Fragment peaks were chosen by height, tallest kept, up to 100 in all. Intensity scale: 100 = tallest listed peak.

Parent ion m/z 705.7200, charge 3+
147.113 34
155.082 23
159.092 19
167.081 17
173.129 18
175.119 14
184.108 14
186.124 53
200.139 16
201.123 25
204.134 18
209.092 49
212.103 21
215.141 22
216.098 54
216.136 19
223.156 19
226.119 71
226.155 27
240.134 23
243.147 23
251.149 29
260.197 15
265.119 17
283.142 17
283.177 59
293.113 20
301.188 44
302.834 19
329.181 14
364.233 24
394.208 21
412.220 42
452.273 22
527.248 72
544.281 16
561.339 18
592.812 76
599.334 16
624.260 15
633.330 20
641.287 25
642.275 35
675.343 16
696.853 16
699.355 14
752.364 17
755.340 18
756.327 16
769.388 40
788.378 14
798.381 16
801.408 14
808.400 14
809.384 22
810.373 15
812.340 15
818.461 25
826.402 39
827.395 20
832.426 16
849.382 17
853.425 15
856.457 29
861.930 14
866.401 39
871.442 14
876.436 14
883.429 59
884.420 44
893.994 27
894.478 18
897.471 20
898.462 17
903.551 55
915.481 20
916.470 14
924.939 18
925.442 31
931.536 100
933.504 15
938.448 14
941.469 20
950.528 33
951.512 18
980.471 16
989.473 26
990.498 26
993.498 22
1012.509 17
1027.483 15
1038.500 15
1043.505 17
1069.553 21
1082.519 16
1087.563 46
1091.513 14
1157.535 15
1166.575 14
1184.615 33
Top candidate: TNLYIRGLPPGTTDQDLIK, secure
Mods: none
Calculated mass: 2114.1372 Da
Intensity explained: 25%
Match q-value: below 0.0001
Protein: RNA-binding motif, single-stranded-interacting protein 3 (Rbms3, Q8BWL5)
Measured neutral mass: 2114.138 Da
Residues whose order the peaks leave open: T1-N2, Y4-G7, T13-L17
Interpreted peaks: y1 147.11, b2 216.10, y2 260.20, a3 301.19, b3 329.18, y10²⁺ 544.28, y11²⁺ 592.81, y5-NH3 599.33, b7 818.46, y7 832.43, y16²⁺ 893.99, y8-H2O 915.48, y8-NH3 916.47, b8 931.54, y8 933.50, y17²⁺ 950.53, y9 990.50, y10-H2O 1069.55, y10 1087.56, y11 1184.62

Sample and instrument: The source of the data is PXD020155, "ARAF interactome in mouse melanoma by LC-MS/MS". The sample was obtained from Mus musculus. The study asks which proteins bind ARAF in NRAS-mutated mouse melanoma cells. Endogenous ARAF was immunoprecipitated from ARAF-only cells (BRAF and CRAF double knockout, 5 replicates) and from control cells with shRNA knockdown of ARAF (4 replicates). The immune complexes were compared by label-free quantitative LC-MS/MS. Recorded for this sample: strain: NRAS-mutated mouse melanoma cells; material: cultured melanoma cells; medium: HAM F-12 with 10% fetal bovine serum; extract: anti-ARAF immunoprecipitation, on-bead tryptic digest. Enzymatic digestion was performed using trypsin. Instrument used: Q Exactive HF-X. Fragmentation used: HCD.